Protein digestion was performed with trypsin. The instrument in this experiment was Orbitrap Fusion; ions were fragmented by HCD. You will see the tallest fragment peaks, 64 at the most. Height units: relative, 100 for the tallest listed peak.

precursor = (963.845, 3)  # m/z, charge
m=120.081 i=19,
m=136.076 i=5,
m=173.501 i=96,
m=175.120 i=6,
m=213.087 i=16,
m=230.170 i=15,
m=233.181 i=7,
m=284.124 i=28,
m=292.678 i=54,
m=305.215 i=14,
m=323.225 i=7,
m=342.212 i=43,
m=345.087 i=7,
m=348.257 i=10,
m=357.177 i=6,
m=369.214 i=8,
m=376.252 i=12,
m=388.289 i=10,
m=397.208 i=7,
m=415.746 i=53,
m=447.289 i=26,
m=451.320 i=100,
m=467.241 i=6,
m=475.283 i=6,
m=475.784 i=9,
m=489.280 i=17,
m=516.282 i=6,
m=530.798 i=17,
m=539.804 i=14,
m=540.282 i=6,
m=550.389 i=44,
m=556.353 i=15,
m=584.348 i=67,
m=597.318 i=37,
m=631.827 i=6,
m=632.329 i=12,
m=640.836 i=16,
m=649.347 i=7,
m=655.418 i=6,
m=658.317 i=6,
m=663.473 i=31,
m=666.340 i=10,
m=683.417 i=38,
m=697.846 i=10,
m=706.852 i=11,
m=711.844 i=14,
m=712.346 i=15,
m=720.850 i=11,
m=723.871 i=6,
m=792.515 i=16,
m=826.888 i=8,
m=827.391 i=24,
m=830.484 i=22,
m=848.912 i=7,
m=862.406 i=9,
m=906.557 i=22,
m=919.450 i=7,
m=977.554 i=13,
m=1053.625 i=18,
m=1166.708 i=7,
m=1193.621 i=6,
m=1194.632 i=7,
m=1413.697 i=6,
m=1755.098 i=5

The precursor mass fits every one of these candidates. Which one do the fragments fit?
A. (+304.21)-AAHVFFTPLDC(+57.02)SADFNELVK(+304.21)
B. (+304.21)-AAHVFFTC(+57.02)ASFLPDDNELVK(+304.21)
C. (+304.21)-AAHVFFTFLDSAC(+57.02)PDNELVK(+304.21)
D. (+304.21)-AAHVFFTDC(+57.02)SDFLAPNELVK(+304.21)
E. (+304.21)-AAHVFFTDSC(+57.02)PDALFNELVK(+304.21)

E, peptide (+304.21)-AAHVFFTDSC(+57.02)PDALFNELVK(+304.21).

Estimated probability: 99%
Fragment ions: imm. F (120.081), internal PD (213.087), internal PDA (284.124), b3++ (292.678), whole tag (305.215), b4++ (342.212), a1 (348.257), internal NEL (357.177), b1 (376.252), internal PDAL (397.208), b5++ (415.746), b2 (447.289), y1 (451.320), b6++ (489.280), b7-H2O++ (530.798), b7++ (539.804), y2 (550.389), a3 (556.353), b3 (584.348), b8++ (597.318), b9-H2O++ (631.827), b9++ (640.836), a4 (655.418), internal PDALFN (658.317), y3 (663.473), b4 (683.417), b10-H2O++ (711.844), b10-H2O++ 13C (712.346), b10++ (720.850), y4 (792.515), b12++ (826.888), b5 (830.484), b13++ (862.406), y5 (906.557), b6 (977.554), y6 (1053.625), y7 (1166.708), b8 (1193.621), b8 13C (1194.632)